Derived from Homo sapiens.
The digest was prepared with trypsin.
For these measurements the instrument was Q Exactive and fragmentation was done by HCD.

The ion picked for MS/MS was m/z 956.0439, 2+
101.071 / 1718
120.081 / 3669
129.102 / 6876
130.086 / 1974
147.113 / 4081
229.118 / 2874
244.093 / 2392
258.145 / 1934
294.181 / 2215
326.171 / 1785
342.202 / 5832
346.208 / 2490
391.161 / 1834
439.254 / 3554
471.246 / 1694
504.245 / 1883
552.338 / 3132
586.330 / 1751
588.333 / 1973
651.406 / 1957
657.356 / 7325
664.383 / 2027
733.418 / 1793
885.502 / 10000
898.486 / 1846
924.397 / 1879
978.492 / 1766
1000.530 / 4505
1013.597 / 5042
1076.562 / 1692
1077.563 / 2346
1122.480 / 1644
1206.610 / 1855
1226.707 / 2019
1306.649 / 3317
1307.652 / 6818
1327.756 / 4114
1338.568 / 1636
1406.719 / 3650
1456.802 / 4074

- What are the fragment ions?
  147.11 y1, 346.21 y3, 588.33 y5, 885.50 y8, 1013.60 y9, 1226.71 y11, 1327.76 y12, 664.38 y12^2+, 1456.80 y13, 229.12 b2, 342.20 b3, 898.49 b8, 129.10 y1-18, 130.09 y1-17, 258.15 y2-17, 471.25 DIIE internal, 101.07 immonium Q

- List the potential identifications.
  1) LDIIETNVKPSILEAQK (high, 99%)

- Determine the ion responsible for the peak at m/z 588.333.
  Identity of m/z 588.333: y5 - the last 5 residues (LEAQK), charge 1+.

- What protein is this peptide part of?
  Elongator complex protein 1 (ELP1, O95163), residues 1102 to 1118.

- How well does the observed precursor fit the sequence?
  m/z calculated: 956.0435. Resulting error: +0.4 ppm.